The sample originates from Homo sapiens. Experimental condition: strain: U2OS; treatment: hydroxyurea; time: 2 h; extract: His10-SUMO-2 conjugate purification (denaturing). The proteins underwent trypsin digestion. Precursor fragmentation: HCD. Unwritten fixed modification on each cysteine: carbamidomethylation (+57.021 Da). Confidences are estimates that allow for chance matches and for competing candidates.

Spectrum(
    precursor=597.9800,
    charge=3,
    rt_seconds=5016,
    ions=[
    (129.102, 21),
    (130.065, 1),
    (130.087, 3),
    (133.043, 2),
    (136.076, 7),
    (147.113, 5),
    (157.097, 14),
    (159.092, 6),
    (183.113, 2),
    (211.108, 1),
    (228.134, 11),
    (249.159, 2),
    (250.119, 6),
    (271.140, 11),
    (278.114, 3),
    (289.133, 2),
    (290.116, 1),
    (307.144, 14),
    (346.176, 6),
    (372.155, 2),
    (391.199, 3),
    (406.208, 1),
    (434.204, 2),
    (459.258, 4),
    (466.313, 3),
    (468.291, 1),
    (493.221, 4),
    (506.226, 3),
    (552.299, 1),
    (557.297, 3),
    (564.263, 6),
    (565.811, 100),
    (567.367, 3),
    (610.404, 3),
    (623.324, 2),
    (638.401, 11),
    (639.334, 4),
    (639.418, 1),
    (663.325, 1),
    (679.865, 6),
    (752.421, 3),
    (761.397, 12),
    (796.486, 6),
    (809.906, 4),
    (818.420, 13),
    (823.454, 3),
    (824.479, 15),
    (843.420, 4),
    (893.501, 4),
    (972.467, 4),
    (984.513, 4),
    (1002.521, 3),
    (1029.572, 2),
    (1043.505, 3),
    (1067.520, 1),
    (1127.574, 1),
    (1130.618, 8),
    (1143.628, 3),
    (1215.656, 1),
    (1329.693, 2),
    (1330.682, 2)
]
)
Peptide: [Carbamyl]-LNYLDPRITVAWCK, confident, 99%
Mods: carbamylation on the N-terminus | Molecular formula: C81H126N22O22S | Monoisotopic mass: 1790.9138 Da | From protein: DNA topoisomerase 1 (TOP1, P11387) | Protein positions: 721-734 | Organism: Homo sapiens
Assigned peaks:
565.811 y9++
129.102 a1+
307.144 y2+
157.097 b1+
818.420 y13++
761.397 y12++
638.401 internal PRITVA
271.140 b2+
1130.618 y9+
136.076 imm(Y)
679.865 y11++
250.119 internal NY-CO
159.092 imm(W)
564.263 y4+
147.113 y1+
809.906 y13-NH3++
493.221 y3+
391.199 internal NYL
130.087 y1-NH3+
278.114 internal NY
506.226 internal NYLD
557.297 y9-NH3++
623.324 y10++
289.133 y2-H2O+
133.043 imm(C(cam))
434.204 b3+
406.208 a3+
290.116 y2-NH3+
663.325 y5+
468.291 internal PRIT